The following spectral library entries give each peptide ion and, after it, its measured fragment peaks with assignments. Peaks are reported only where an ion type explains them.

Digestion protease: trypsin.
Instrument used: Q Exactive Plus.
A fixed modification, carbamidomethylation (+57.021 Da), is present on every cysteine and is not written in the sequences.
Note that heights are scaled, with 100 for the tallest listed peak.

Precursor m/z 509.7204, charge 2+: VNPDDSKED
72.082	40	immonium V
84.045	3	immonium E-H2O
84.082	5	immonium K-NH3
87.056	2	immonium N
102.056	2	immonium E
134.045	2	y1
186.124	6	a2
197.092	13	b2-NH3
213.088	2	int. PD
214.119	24	b2
216.134	3	int. SK
245.077	3	y2-H2O
328.114	3	int. PDD
391.183	2	y3
394.159	4	y7-H2O 2+
415.146	4	int. PDDS
478.214	5	y4
543.241	8	int. PDDSK
593.241	5	y5
672.282	6	int. PDDSKE
708.269	8	y6
787.311	2	y7-H2O
805.320	100	y7
Probability correct: 0.99

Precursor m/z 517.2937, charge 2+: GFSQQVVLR
72.082	39	immonium V
84.045	18	immonium Q-NH3
86.097	100	immonium L/I
101.071	21	immonium Q
120.081	49	immonium F
175.119	35	y1
177.102	81	a2
198.088	10	int. SQ-H2O
205.097	35	b2
216.098	21	int. SQ
288.202	22	y2
387.271	28	y3
486.339	45	y4
614.398	71	y5
742.453	26	y6
829.490	66	y7
Probability correct: 0.99